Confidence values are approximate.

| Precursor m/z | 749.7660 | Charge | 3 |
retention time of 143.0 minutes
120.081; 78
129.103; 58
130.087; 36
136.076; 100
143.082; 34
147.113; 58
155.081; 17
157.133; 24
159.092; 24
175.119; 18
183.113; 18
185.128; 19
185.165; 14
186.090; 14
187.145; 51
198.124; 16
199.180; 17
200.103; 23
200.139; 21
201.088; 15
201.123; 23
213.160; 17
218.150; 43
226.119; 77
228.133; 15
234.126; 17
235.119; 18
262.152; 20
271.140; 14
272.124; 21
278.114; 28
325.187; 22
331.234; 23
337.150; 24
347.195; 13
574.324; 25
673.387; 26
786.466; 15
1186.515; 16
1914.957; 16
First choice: AAQPQVNEALSRPLLQSLLAK
Reliability: 90%
Matched intensity: 29%
Cleavages seen: 5 of 20
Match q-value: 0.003
Protein match: Bifunctional aspartokinase/homoserine dehydrogenase (metL, B4F180)
Protein's organism: Proteus mirabilis
Residues the ladder does not order: P4-L18
Explained peaks:
129.103,y1-H2O
130.087,y1-NH3
143.082,b2
147.113,y1
200.139,y2-H2O
201.123,y2-NH3
218.150,y2
271.140,b3
325.187,int. PQV
331.234,y3

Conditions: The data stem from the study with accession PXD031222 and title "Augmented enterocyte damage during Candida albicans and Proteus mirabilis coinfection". Species listed for the study: Candida albicans and Proteus mirabilis HI4320. Sample details: strain: HI4320; medium: KBM cell culture medium; treatment: none (unconditioned medium); time: 5 h. Cleavage enzyme: trypsin. The spectra were recorded on Q Exactive HF.